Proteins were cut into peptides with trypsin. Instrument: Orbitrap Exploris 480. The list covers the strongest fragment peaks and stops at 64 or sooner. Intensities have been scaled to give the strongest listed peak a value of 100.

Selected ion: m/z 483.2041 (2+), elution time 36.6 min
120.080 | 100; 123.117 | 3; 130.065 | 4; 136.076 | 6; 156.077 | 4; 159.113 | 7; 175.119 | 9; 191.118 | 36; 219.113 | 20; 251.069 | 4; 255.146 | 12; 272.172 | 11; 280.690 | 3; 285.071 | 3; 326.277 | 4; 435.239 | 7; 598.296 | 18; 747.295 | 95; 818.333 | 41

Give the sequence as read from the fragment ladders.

The precursor has m/z 483.2041 and charge 2+, which gives a neutral mass of 964.394 Da.

Take water plus a proton (19.018) as the start and read the y series from the C-terminus:
y1 175.119: +156.101 = R
y2 272.172: +97.053 = P
y3 435.239: +163.067 = Y
y4 598.296: +163.057 = Y
y5 747.295: +148.999 = C(+45.99)
y6 818.333: +71.038 = A
Subtract the last y ion from the whole peptide (MH+): 147.07 = F

With a calculated mass of 964.394 Da, FAC[+45.9877]YYPR is the matched peptide.

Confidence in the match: high
What each peak is: 175.119 = y1; 272.172 = y2; 435.239 = y3; 598.296 = y4; 747.295 = y5; 818.333 = y6; 219.113 = b2; 255.146 = y2-NH3; 191.118 = a2; 120.080 = imm(F); 136.076 = imm(Y)